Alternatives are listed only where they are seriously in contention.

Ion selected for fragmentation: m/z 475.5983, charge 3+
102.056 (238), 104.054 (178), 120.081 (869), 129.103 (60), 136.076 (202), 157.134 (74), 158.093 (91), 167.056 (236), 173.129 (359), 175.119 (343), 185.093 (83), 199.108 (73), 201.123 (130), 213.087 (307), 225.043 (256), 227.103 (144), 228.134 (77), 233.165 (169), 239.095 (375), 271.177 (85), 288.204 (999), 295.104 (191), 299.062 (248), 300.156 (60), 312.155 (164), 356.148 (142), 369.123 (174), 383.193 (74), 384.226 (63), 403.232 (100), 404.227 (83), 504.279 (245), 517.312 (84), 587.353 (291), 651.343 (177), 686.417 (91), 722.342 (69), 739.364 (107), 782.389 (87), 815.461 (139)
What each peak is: 175.119 y1, 288.204 y2, 403.232 y3, 587.353 y5, 686.417 y6, 815.461 y7, 384.226 b4, 739.364 b7, 158.093 y1-NH3, 271.177 y2-NH3, 722.342 b7-NH3, 300.156 int. LAD, 356.148 int. PEE, 102.056 immonium E
Peptide candidates:
  LGVNPEEVLADLR, high
Monoisotopic mass: 1423.7671 Da | Error: +4.2 ppm | Explained intensity: 36% | Observed mass: 1423.773 Da

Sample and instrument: Enzyme: trypsin. The peptide ions were fragmented by HCD.